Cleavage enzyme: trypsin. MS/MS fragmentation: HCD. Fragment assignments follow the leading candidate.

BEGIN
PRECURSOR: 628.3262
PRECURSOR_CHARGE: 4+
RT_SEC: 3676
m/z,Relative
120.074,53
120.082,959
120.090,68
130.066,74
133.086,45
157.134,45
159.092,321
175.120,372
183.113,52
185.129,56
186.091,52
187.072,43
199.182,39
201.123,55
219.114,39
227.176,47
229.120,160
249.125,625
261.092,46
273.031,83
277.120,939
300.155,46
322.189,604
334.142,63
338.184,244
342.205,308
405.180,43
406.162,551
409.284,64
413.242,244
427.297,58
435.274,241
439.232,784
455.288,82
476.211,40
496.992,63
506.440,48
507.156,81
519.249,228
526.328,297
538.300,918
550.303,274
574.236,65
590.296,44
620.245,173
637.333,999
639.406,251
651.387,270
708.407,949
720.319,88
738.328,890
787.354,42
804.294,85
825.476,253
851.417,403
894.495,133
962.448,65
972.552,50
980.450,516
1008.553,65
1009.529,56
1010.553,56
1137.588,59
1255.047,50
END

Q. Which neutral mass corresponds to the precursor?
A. 2509.276 Da, calculated as (m/z − 1.00728) × 4.

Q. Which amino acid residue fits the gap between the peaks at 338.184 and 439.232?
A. The two peaks differ by 101.048; this matches threonine (T), residue mass 101.048.

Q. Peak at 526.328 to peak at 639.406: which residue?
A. The interval measures 113.078 and matches leucine or isoleucine (L/I), residue mass 113.084.

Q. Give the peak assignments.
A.
y1 175.120
y2 338.184
y3 439.232
y4 538.300
y5 651.387
y6 708.407
y7 894.495
y9 1137.588
b2 229.120
b3 342.205
b4 455.288
b5 526.328
b6 639.406
b8 825.476
b9 972.552
a2 201.123
a4 427.297
internal IA-CO 157.134
internal IA 185.129
internal AD 187.072
internal LI-CO 199.182
internal FA 219.114
internal LI 227.176
internal ME 261.092
internal IAD 300.155
internal ADF 334.142
internal ADFA 405.180
internal DLIA 413.242
imm. F 120.082
imm. W 159.092

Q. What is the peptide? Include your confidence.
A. IDLIAIADFAAGAMENWGLVTYR
Estimated probability: 99%

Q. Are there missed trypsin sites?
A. None present.